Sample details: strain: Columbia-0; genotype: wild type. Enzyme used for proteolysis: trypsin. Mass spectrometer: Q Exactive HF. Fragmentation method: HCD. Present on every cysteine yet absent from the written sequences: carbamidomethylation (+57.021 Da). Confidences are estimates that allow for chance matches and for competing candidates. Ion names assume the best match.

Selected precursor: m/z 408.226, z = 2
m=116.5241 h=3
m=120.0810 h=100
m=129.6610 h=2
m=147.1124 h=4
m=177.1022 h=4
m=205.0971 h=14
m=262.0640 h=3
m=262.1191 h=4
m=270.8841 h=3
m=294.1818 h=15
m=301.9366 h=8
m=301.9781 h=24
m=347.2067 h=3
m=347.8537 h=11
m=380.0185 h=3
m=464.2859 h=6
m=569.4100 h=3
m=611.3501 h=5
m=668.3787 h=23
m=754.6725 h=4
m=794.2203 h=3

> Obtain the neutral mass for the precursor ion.
Computed: 814.437 Da. Method: (m/z − 1.00728) × 2.

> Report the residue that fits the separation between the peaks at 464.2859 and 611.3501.
For a gap of 147.0642, the match is phenylalanine (F), with residue mass 147.0684.

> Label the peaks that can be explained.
{"F immonium": 120.08, "y1": 147.11, "a2": 177.10, "b2": 205.10, "GFG internal": 262.12, "y2": 294.18, "y4": 464.29, "y5": 611.35, "y6": 668.38}

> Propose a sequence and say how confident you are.
FGFGIFK
Probability correct: 0.99

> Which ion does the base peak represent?
Ion F immonium is the peak at m/z 120.0810: the immonium ion of phenylalanine.

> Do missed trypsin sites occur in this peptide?
None present.